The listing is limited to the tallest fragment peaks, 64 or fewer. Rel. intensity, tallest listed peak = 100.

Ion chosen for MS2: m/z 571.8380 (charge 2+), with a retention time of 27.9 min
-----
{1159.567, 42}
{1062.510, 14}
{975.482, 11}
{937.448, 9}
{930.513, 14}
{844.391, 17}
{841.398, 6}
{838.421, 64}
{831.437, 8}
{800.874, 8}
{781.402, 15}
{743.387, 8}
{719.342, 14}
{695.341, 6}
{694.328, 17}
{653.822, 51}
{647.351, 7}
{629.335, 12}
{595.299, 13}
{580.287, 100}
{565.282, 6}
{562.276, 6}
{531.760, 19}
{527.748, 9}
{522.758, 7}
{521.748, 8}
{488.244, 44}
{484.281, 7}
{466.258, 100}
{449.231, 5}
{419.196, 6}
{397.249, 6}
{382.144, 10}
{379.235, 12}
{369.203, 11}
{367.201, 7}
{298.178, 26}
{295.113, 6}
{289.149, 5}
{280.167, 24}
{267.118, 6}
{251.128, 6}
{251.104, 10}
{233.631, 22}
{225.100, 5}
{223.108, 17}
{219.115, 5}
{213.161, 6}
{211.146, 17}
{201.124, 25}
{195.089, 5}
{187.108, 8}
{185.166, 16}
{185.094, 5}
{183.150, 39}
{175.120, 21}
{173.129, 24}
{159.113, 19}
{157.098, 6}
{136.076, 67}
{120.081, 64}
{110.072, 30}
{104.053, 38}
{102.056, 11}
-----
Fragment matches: 120.081 imm(F), 185.166 a2+, 930.513 y7+, 831.437 y6+, 213.161 b2+
Candidate: VIVDKFFFK - fairly confident, 90%
PTMs: none; Calculated mass: 1141.6536 Da; Error: +6.9 ppm; Protein: Signal peptidase I (DEACI_2613, A0A8S0WGJ5); Residues: 56-64; Protein's organism: Acididesulfobacillus acetoxydans; Residues the ladder does not order: V1-I2, D4-K9
Likely co-fragmented peptide: LSPLSVSYMFPSHGSVEPGHR (4+), giving 175.120 y1+, 201.124 b2+, 298.178 b3+, 838.421 y8+, 975.482 y9+, 1062.510 y10+, 1159.567 y11+

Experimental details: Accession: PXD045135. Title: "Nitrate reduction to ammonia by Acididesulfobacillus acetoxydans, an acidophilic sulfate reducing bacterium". The sample originates from Acididesulfobacillus acetoxydans. Sample conditions: strain: DSM 29876; material: cells; medium: anoxic basal medium with glycerol and yeast extract; time: mid-exponential phase; treatment: nitrate as electron acceptor (20 mM nitrate). Proteins were cut into peptides with trypsin. Instrument: Orbitrap Exploris 480 (fragmentation by HCD).